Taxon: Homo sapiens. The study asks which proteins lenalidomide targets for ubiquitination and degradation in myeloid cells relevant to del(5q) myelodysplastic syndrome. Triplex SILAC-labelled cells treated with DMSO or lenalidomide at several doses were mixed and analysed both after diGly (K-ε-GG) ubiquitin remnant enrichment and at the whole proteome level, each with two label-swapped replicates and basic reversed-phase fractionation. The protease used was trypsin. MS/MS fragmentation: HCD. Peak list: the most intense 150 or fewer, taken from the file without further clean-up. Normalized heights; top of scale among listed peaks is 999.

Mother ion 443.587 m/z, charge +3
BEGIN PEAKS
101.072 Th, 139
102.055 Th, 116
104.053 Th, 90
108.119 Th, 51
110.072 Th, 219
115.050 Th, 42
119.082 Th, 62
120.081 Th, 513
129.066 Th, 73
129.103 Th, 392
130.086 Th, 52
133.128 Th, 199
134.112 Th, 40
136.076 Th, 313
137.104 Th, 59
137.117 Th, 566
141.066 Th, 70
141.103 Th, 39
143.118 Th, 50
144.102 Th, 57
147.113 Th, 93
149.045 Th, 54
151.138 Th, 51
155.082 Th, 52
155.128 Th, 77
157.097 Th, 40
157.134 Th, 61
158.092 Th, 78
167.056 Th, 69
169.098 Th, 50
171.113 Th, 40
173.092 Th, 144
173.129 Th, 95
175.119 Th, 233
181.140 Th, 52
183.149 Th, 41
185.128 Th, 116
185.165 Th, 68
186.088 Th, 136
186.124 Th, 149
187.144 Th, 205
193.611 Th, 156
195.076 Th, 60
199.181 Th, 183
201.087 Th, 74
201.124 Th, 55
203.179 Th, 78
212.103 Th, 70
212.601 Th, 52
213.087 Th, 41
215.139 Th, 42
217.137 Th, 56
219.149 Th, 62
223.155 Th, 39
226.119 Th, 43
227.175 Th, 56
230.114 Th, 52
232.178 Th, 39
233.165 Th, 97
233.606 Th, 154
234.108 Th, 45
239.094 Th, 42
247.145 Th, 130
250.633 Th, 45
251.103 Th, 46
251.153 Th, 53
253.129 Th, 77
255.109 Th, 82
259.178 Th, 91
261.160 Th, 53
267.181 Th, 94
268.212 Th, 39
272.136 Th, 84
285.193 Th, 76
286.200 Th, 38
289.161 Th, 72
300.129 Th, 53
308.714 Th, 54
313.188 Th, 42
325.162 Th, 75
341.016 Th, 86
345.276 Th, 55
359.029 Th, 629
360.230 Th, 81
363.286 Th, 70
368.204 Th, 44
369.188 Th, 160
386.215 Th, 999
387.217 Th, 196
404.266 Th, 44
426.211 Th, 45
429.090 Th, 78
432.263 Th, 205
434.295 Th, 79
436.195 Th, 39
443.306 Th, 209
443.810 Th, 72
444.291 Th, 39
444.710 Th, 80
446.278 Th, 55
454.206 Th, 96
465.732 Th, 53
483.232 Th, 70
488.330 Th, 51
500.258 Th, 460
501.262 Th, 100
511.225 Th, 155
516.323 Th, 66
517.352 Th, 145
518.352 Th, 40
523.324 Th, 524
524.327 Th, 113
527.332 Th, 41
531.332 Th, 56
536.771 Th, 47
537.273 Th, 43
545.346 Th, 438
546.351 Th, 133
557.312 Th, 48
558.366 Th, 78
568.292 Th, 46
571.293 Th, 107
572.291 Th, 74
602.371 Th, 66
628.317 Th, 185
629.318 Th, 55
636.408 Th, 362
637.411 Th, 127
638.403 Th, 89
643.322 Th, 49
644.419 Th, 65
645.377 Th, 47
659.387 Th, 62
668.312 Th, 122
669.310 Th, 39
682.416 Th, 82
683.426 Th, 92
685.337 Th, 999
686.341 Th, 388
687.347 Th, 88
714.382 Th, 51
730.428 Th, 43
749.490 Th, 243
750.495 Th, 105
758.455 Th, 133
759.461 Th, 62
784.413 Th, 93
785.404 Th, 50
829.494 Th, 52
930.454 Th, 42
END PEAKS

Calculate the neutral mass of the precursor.
Taking the proton mass 1.00728 off the m/z and then multiplying by 3 gives 1327.739 Da.

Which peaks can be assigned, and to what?
685.337 y7+, 386.215 y3+, 120.081 F immonium, 500.258 y4+, 545.346 b5+, 686.341 y7+ isotope, 175.119 y1+, 432.263 b4+, 387.217 y3+ isotope, 628.317 y6+, 369.188 y3-NH3+, 193.611 y3++, 186.124 b2+, 517.352 a5+, 186.088 internal GGA, 758.455 b8+, 546.351 b5+ isotope, 668.312 y7-NH3+, 571.293 y5+, 501.262 y4+ isotope, 267.181 b3-H2O+, 784.413 y8+, 683.426 b7-H2O+, 687.347 y7+ 2nd isotope, 272.136 y2-NH3+, 360.230 internal VFI, 158.092 y1-NH3+, 285.193 b3+, 572.291 y5+ isotope, 289.161 y2+, 483.232 y4-NH3+, 644.419 b6+, 759.461 b8+ isotope, 629.318 y6+ isotope, 300.129 internal GGAN, 829.494 b9+, 169.098 b2-NH3+, 250.633 y4++, 368.204 y3-H2O+, 404.266 a4+, 527.332 b5-H2O+, 518.352 a5+ isotope, 669.310 y7-NH3+ isotope

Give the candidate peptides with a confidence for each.
GKVFIVGGANPNR, confident

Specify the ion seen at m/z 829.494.
m/z 829.494 corresponds to b9+, i.e. the first 9 residues (GKVFIVGGA), charge 1+.